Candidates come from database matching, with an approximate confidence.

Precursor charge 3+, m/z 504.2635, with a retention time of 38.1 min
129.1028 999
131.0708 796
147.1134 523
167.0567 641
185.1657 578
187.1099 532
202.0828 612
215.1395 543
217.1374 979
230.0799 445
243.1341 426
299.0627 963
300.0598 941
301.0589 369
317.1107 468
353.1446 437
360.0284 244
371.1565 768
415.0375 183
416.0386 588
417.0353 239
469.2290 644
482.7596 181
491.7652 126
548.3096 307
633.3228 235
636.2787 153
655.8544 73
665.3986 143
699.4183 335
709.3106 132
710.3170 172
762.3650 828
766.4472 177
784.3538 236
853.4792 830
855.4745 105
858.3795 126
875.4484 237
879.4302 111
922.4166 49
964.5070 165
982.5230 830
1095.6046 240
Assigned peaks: y1-18 (129.1028), y8 (982.5230), y7 (853.4792), b2 (202.0828), y1 (147.1134), b3 (317.1107), y9^2+ (548.3096), y9 (1095.6046), y8-18^2+ (482.7596), y6 (766.4472), y8-18 (964.5070), y5 (665.3986), y8^2+ (491.7652)
Hits:
#1 SNDVIESTNYLKK (confidence 99%)
Modifications: none | Theoretical neutral mass: 1509.7675 Da | Precursor error: +0.8 ppm | Cleavages seen: 8 of 12 | Measured neutral mass: 1509.769 Da | Order taken from the database: S1-N2, N9-K12

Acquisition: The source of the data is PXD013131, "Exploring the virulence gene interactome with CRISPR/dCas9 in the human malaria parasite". Derived from Plasmodium falciparum 3D7. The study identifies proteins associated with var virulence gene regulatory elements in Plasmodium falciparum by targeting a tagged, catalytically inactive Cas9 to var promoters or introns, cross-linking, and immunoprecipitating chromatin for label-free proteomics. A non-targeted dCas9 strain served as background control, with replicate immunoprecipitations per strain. Peptides were generated by digestion with trypsin. Measured on Q Exactive HF-X (HCD).